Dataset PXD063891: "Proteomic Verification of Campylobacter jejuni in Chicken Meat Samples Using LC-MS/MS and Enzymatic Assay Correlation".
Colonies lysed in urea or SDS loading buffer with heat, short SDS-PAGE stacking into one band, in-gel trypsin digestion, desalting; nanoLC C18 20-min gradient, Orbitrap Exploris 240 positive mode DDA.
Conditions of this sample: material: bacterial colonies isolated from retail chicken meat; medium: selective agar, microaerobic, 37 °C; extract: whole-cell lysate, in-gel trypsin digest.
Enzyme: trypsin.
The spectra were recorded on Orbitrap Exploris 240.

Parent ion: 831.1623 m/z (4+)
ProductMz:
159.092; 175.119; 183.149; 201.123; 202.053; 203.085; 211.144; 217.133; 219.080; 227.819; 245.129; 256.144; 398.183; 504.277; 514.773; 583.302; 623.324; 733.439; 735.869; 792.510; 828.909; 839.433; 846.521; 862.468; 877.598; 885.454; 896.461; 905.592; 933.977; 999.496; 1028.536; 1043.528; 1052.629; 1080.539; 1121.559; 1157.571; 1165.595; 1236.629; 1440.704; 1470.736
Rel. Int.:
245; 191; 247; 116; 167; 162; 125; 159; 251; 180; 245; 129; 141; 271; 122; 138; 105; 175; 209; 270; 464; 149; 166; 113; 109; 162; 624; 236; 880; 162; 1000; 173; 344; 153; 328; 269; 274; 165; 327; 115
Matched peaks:
- 175.119: y1 +R
- 504.277: y4 +LSE
- 1028.536: y9
- 514.773: y9++
- 1165.595: y10 +H
- 583.302: y10++
- 1236.629: y11 +A
- 1470.736: y13 +SF
- 735.869: y13++
- 828.909: y14++ +W
- 885.454: y15++ +L
- 933.977: y16++ +P
- 999.496: y17++ +M
- 1121.559: y19++ +PF
- 219.080: b2 +AM[Oxidation]
- 1080.539: b9
- 183.149: internal LP-CO
- 201.123: internal LS
- 211.144: internal LP
- 217.133: internal PF-CO
- 245.129: internal PF
- 159.092: imm W
Peptide: AM[Oxidation]YDQTLKLPFMPLWSFAHPQAIDLSER
How sure: 0.90
PTMs: oxidation on M2 | Mass error: -4.9 ppm | Backbone bonds with an ion: 12 of 27 | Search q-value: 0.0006 | Measured neutral mass: 3320.620 Da | Residues the ladder does not order: A1-M2, Y3-L9, P10-F11, S16-F17, P20-D24, L25-E27
Another precursor seems to contribute: RPVGVILGIM[Oxidation]PWNFPYYQVAR (3+), giving b8 792.510, y7 896.461, b9 905.592, y8 1043.528, b10 1052.629, y9 1157.571, y11 1440.704